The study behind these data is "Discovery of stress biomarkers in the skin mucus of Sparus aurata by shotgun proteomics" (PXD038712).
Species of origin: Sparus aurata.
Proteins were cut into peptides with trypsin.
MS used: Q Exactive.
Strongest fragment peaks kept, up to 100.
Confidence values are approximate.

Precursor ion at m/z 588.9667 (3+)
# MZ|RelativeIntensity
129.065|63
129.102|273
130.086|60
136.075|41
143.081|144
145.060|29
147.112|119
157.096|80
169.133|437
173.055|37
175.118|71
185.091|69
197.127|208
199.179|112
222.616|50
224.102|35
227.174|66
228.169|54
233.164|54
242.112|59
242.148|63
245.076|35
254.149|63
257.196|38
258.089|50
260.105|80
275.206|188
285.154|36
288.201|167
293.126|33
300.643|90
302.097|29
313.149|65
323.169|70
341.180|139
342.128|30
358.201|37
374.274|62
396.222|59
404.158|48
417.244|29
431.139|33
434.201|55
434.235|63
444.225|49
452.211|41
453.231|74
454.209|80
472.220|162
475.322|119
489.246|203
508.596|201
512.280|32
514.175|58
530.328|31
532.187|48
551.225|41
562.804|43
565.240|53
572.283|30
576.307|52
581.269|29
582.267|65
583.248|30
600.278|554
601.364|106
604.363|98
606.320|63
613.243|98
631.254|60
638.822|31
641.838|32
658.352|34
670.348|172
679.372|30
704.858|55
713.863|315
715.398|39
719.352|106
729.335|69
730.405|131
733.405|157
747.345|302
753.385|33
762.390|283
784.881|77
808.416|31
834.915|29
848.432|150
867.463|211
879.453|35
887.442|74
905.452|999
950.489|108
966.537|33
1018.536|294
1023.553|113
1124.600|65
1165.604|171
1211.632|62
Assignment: PVGSMQFLGDEETVKK
Estimated confidence: 99%
Modifications: none | Calculated monoisotopic mass: 1763.8764 Da | Mass error: +1.1 ppm | Source protein: Phosphoglycerate mutase (pgam1b, A0A671TEY4) | Residues: 226-241 | Species: Sparus aurata | Measured neutral mass: 1763.878 Da | Order not shown by the fragments: P1-V2
Interpreted peaks: 147.112 is y1; 275.206 is y2; 374.274 is y3; 475.322 is y4; 604.363 is y5; 733.405 is y6; 848.432 is y7; 905.452 is y8; 453.231 is y8²⁺; 1018.536 is y9; 1165.604 is y10; 784.881 is y14²⁺; 197.127 is b2; 254.149 is b3; 341.180 is b4; 472.220 is b5; 600.278 is b6; 747.345 is b7; 129.102 is y1-H2O; 130.086 is y1-NH3; 257.196 is y2-H2O; 715.398 is y6-H2O; 358.201 is y6-H2O²⁺; 887.442 is y8-H2O; 444.225 is y8-H2O²⁺; 638.822 is y11-NH3²⁺; 323.169 is b4-H2O; 454.209 is b5-H2O; 582.267 is b6-H2O; 583.248 is b6-NH3; 729.335 is b7-H2O; 169.133 is a2; 572.283 is a6; 719.352 is a7; 145.060 is internal-GS; 157.096 is internal-VG; 173.055 is internal-GD; 228.169 is internal-VK; 245.076 is internal-DE; 260.105 is internal-MQ; 302.097 is internal-GDE; 404.158 is internal-GSMQ; 431.139 is internal-GDEE